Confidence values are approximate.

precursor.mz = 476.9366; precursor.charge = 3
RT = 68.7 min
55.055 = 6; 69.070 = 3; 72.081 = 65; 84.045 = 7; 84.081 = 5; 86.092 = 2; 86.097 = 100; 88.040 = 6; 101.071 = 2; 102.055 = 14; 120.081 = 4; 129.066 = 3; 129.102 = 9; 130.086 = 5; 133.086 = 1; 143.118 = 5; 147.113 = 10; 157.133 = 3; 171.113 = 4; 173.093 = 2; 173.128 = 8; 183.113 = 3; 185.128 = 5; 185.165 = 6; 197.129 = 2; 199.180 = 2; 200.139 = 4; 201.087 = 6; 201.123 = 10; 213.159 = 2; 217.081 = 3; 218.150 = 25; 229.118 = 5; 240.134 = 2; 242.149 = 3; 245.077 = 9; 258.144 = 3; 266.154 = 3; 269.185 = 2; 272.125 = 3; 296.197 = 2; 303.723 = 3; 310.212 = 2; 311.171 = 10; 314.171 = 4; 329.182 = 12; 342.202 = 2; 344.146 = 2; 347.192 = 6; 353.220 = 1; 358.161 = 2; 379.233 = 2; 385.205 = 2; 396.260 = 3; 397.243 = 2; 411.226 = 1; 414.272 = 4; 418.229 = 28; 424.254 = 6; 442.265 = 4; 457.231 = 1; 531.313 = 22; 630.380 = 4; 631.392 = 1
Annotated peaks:
* 147.113 = y1 +K
* 218.150 = y2 +A
* 347.192 = y3 +E
* 418.229 = y4 +A
* 531.313 = y5 +I
* 630.380 = y6 +V
* 129.066 = b2 +AG
* 242.149 = b3 +L
* 329.182 = b4 +S
* 442.265 = b5 +L
* 129.102 = y1-H2O
* 130.086 = y1-NH3
* 200.139 = y2-H2O
* 201.123 = y2-NH3
* 311.171 = b4-H2O
* 424.254 = b5-H2O
* 101.071 = a2
* 414.272 = a5
* 143.118 = internal GL-CO
* 157.133 = internal IA-CO
* 171.113 = internal GL
* 173.093 = internal AE-CO
* 185.128 = internal IA
* 185.165 = internal VI-CO
* 201.087 = internal AE
* 213.159 = internal VI
* 217.081 = internal DE-CO
* 229.118 = internal LD
* 240.134 = internal GLS-H2O
* 245.077 = internal DE
* 258.144 = internal GLS
* 272.125 = internal AEA
* 314.171 = internal IAE
* 342.202 = internal LLD
* 344.146 = internal DEV
* 358.161 = internal LDE
* 385.205 = internal IAEA
* 457.231 = internal LDEV
* 72.081 = imm V
* 84.045 = imm E-H2O
* 84.081 = imm K-NH3
* 86.097 = imm L/I
* 88.040 = imm D
* 102.055 = imm E
Best candidate: AGLSLLDEVIAEAK
Est. probability: 0.99
Alternatives: n/a
Formula: C63H109N15O22 | Precursor mass error: +0.6 ppm | Intensity explained: 89% | Backbone bonds with an ion: 10 of 13 | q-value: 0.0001 | Source protein: Alanine--tRNA ligase (alaS, A0ABM9MYZ5)

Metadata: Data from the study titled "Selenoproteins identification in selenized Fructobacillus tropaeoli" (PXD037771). The sample derives from Fructobacillus tropaeoli. Experimental condition: strain: CRL 2034; material: cell-free extract; medium: MRSf; time: 24 h growth; extract: size-exclusion chromatography selenium peak fraction, trypsin digest. Protein digestion was performed with trypsin. MS instrument: Q Exactive HF | fragmentation: HCD.